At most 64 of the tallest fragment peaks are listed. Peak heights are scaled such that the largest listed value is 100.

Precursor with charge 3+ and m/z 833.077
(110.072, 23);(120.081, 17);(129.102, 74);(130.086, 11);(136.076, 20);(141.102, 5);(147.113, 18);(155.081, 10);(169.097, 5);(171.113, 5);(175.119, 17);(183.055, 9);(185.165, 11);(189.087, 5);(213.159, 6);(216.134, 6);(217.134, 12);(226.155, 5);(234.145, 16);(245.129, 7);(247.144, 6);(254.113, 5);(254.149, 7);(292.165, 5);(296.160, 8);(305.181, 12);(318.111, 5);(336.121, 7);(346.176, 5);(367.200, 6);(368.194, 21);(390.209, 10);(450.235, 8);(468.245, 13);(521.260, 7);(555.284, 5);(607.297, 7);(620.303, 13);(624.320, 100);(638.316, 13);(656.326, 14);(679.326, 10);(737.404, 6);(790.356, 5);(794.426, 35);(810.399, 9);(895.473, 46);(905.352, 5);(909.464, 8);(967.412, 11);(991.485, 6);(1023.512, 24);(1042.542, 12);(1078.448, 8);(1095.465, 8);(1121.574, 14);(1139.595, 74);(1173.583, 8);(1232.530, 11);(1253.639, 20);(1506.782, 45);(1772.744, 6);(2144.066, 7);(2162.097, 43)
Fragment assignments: 175.119 y1, 390.209 y3, 624.320 y5, 737.404 y6, 794.426 y7, 895.473 y8, 1042.542 y9, 1139.595 y10, 1253.639 y11, 1506.782 y14, 2162.097 y21, 189.087 b2, 336.121 b3, 607.297 y5-NH3, 1121.574 y10-H2O, 318.111 b3-H2O, 638.316 b7-CH4SO, 155.081 PG internal, 171.113 GL internal, 217.134 PF-CO internal, 245.129 PF internal, 254.149 PGV internal, 296.160 PPT internal, 346.176 PFT internal, 367.200 PPTA internal, 368.194 PGVN internal, 468.245 PPTAT internal, 110.072 H immonium, 120.081 F immonium
Candidates, best first:
#1 TSM[Oxidation]PPTATSTPGVNPFTGLPHSQR - 0.99
Mods: oxidation on M3
Theoretical neutral mass: 2496.2067 Da
Bonds covered: 12 of 23
Neutral mass: 2496.209 Da
Peptide ends: one end was not made by the enzyme
Stretches of unproven order: T1-S2, P4-T10, P11-V13, P20-H21, S22-Q23

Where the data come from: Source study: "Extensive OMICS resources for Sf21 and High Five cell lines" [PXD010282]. Species in the dataset: Spodoptera frugiperda and Trichoplusia ni. The proteins underwent trypsin digestion. The software merged each recognised isotope cluster into one peak at charge 1.